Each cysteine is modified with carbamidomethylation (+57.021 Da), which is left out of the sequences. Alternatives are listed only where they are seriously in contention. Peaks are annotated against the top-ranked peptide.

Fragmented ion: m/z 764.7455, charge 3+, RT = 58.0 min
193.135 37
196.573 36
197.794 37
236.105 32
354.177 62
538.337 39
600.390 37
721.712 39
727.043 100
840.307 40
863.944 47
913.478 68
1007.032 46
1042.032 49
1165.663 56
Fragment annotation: 193.135 = b2-H2O, 354.177 = int PANA, 600.390 = y5, 863.944 = y15²⁺, 913.478 = y16²⁺, 1165.663 = y10
Peptide call: IPANAVTIEM[Oxidation]APHSLMQAILR [low]
Measured neutral mass: 2291.215 Da

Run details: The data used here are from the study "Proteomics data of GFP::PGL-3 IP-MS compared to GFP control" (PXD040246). Sample origin: Caenorhabditis elegans. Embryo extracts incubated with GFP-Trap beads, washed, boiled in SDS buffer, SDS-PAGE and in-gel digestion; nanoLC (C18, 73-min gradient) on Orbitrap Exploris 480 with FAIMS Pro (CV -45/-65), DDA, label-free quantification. The sample: material: embryos; treatment: heat stress (26 °C); extract: GFP-Trap immunoprecipitation. The proteins had been digested by trypsin. Setup: Orbitrap Exploris 480, HCD.